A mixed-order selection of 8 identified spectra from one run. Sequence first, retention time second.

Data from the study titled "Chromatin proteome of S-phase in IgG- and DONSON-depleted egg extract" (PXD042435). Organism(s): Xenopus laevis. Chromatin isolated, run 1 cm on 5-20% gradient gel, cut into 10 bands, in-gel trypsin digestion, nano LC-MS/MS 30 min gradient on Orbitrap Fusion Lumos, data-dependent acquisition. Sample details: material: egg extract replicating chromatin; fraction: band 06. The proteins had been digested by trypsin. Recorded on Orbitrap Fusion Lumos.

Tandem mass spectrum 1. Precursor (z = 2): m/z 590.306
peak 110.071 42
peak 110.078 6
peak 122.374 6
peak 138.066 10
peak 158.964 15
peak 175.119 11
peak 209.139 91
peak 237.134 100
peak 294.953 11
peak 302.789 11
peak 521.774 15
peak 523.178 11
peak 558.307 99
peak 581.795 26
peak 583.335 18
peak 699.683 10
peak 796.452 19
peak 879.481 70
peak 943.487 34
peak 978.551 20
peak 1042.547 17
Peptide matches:
1. HVM[Oxidation]NVHLSAR (prob. 0.99)
Assigned peaks:
mz,ion
110.071,immonium H
175.119,y1
209.139,a2
237.134,b2
521.774,y9²⁺
558.307,precursor-CH4SO²⁺
581.795,precursor-NH3²⁺
583.335,y5
796.452,y7
879.481,y8-CH4SO
943.487,y8
978.551,y9-CH4SO
1042.547,y9
Retention time: 13.0 min

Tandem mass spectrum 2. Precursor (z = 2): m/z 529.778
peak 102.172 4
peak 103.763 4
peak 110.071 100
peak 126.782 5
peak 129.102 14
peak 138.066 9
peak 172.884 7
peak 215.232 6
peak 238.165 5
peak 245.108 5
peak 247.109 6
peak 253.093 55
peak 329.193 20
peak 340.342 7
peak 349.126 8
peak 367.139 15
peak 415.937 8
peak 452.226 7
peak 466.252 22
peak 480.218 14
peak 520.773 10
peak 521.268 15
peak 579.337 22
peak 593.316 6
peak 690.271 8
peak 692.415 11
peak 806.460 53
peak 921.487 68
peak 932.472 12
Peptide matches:
1. HDNLLHGPR (prob. 0.99)
Assigned peaks:
mz,ion
110.071,immonium H
253.093,b2
329.193,y3
349.126,b3-H2O
367.139,b3
452.226,a4
466.252,y4
480.218,b4
520.773,precursor-H2O²⁺
521.268,precursor-NH3²⁺
579.337,y5
692.415,y6
806.460,y7
921.487,y8
Retention time: 13.4 min

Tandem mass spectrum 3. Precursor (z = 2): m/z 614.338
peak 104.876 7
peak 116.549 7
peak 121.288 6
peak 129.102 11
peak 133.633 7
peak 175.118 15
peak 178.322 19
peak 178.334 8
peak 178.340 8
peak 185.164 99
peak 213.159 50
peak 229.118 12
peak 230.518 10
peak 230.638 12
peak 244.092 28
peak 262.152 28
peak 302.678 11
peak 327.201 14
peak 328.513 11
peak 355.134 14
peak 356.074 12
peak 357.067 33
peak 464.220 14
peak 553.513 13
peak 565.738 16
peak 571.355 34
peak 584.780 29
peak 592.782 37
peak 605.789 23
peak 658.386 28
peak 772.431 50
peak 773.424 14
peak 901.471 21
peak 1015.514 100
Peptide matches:
1. IVNENSPVISR (prob. 0.99)
Assigned peaks:
mz,ion
175.118,y1
185.164,a2
213.159,b2
244.092,int. NE
262.152,y2
327.201,b3
571.355,y5
658.386,y6
772.431,y7
901.471,y8
1015.514,y9
Retention time: 16.1 min

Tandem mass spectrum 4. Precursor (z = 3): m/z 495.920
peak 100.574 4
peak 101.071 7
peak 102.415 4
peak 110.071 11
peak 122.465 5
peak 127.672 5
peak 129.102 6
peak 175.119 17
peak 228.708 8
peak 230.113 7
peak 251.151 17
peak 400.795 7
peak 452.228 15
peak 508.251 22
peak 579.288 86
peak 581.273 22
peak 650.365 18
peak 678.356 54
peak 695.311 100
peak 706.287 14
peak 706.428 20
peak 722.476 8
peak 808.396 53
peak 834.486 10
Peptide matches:
1. HLAADAVINENYR (prob. 0.99)
Assigned peaks:
mz,ion
110.071,immonium H
175.119,y1
251.151,b2
452.228,y3
508.251,b5
579.288,b6
581.273,y4
650.365,a7
678.356,b7
695.311,y5
808.396,y6
Retention time: 17.9 min

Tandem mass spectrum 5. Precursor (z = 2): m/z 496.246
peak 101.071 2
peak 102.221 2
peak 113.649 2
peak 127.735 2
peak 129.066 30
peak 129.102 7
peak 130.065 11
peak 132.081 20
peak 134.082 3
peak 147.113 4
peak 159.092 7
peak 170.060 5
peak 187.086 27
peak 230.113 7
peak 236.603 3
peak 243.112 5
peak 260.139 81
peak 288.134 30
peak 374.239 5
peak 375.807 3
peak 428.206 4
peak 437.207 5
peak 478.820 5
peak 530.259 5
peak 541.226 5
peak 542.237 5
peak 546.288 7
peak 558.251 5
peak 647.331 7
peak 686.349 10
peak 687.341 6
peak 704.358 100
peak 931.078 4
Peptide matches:
1. TWGTGDNIK (prob. 0.99)
Assigned peaks:
mz,ion
129.102,y1-H2O
147.113,y1
159.092,immonium W
260.139,a2
288.134,b2
374.239,y3
437.207,y8-NH3²⁺
546.288,y5
647.331,y6
686.349,y7-H2O
704.358,y7
Retention time: 15.6 min

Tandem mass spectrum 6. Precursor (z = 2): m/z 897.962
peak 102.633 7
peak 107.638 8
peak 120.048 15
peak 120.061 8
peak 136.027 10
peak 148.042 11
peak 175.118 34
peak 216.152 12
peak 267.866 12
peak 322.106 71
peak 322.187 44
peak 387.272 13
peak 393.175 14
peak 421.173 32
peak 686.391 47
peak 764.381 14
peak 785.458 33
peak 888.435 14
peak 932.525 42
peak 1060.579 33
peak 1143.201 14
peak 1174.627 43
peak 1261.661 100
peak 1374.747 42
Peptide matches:
1. SSM[Oxidation]VLSNQFVGNQVIR (prob. 0.99)
Assigned peaks:
mz,ion
175.118,y1
322.106,b3
387.272,y3
421.173,b4
686.391,y6
785.458,y7
932.525,y8
1060.579,y9
1174.627,y10
1261.661,y11
1374.747,y12
Retention time: 22.2 min

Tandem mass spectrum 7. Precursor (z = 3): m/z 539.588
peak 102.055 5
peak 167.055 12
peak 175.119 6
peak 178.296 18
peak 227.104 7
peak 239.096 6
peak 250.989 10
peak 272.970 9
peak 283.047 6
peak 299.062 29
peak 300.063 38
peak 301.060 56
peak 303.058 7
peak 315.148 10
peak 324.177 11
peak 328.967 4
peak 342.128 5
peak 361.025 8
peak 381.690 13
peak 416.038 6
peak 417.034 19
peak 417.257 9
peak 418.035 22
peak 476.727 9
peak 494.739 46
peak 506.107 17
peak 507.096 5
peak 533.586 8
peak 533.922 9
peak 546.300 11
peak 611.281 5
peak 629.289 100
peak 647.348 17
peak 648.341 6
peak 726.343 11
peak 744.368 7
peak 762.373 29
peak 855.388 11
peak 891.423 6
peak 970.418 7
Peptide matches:
1. IRDEDPEDTENKR (prob. 0.99)
Assigned peaks:
mz,ion
102.055,immonium E
175.119,y1
227.104,int. PE
315.148,b5²⁺
324.177,y5²⁺
342.128,int. EDP
381.690,y6²⁺
417.257,y3
494.739,y8²⁺
533.586,precursor-H2O³⁺
533.922,precursor-H2O³⁺+i
546.300,y4
611.281,b5-H2O
629.289,b5
647.348,y5
726.343,b6
744.368,y6-H2O
762.373,y6
855.388,b7
891.423,y7
970.418,b8
Retention time: 12.2 min

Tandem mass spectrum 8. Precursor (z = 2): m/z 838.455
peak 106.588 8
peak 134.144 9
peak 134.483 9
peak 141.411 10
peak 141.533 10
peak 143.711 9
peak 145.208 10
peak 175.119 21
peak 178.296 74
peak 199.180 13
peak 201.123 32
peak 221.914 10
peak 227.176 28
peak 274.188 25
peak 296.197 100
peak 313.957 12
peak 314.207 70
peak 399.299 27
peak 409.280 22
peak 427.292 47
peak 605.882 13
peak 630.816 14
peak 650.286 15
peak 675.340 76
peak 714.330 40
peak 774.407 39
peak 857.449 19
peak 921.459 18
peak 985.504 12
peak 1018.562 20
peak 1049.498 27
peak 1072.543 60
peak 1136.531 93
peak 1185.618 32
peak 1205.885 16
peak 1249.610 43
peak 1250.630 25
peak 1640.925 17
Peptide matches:
1. LSLLLSQM[Oxidation]VGSQEVR (prob. 0.99)
Assigned peaks:
mz,ion
175.119,y1
199.180,int. LL-CO
201.123,b2
227.176,int. LL
274.188,y2
296.197,b3-H2O
314.207,b3
399.299,a4
409.280,b4-H2O
427.292,b4
675.340,y6
774.407,y7
857.449,y8-CH4SO
985.504,y9-CH4SO
1049.498,y9
1072.543,y10-CH4SO
1136.531,y10
1185.618,y11-CH4SO
1249.610,y11
Retention time: 23.1 min